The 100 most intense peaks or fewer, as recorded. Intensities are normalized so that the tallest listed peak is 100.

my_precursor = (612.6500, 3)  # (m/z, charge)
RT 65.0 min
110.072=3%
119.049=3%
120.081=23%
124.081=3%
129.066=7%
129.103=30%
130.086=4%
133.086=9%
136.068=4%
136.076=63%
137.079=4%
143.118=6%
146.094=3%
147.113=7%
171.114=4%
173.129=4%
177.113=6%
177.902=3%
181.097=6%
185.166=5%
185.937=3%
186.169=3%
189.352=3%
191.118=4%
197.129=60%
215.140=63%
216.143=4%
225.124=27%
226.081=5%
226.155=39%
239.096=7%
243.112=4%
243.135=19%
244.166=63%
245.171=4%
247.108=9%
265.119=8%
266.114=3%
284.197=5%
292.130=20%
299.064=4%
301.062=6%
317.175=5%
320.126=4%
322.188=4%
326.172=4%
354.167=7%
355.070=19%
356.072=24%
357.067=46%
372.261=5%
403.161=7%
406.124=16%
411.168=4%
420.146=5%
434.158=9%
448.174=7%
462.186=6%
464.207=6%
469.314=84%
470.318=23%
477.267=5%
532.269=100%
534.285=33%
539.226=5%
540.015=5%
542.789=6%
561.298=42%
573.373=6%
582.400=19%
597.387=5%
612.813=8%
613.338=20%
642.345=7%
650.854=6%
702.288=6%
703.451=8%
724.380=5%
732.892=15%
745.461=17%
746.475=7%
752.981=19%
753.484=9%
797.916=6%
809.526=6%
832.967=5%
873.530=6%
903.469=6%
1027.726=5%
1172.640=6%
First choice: ELEYQANNQYIPKPK at M+1
Confidence: 0.60
Lower-ranked matches: ELEYQ[Deamidated]ANNQYIPKPK (0.20); something unlisted (0.20)
Taxon: Homo sapiens
Annotation, taking the likeliest candidate: 469.314 is y4, 215.140 is a2, 244.166 is y2, 136.076 is Y immonium, 226.155 is y2-H2O, 129.103 is y1-H2O, 225.124 is b2-H2O, 470.318 is y4+i, 243.135 is b2, 582.400 is y5, 745.461 is y6, 642.345 is y11-NH3²⁺, 354.167 is b3-H2O, 147.113 is y1, 650.854 is y11²⁺, 1172.640 is y10, 873.530 is y7, 542.789 is y9-NH3²⁺, 372.261 is y3, 216.143 is a2+i, 137.079 is Y immonium+i, 245.171 is y2+i, 130.086 is y1-NH3

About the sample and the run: In terms of species, the sample is from Homo sapiens. Cleaved with trypsin. Ions fragmented via HCD.